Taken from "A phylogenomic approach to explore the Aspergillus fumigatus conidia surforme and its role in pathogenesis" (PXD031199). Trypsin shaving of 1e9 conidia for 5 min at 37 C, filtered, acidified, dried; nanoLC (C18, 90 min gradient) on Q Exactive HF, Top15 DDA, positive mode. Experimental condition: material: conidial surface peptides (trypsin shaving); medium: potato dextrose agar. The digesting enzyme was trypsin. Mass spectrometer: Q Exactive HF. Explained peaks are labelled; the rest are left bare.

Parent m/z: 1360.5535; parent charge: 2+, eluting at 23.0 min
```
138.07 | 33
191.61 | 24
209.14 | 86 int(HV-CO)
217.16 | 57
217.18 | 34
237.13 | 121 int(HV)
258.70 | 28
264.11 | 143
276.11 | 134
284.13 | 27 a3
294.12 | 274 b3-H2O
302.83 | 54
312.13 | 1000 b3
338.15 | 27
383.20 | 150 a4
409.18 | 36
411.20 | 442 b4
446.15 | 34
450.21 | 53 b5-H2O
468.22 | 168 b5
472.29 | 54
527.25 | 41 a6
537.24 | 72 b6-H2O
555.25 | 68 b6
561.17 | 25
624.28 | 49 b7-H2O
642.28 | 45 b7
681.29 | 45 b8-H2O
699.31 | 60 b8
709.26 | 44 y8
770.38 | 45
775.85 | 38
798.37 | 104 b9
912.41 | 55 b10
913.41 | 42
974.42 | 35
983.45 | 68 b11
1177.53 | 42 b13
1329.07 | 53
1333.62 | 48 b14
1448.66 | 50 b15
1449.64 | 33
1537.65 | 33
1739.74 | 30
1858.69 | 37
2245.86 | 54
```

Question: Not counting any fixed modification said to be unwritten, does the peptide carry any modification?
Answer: Yes. What should be reported: oxidation on M17.

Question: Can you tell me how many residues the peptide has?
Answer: 28 residues in total.

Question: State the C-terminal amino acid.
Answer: S, serine.

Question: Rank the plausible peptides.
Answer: SSHVGSSGVNAGHRDEM(+15.99)TADSDGDASAS (firm)

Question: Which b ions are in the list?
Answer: b3, b4, b5, b6, b7, b8, b9, b10, b11, b13, b14 and b15.

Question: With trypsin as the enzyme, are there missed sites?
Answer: Cleavage was missed after R14, for a total of 1.

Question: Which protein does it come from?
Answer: Iron transport multicopper oxidase FET3 (ALT_3334, A0AAN4PGQ3, Aspergillus lentulus), residues 689 to 716 (other genes whose proteins hold it: 2).

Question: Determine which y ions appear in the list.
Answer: y8.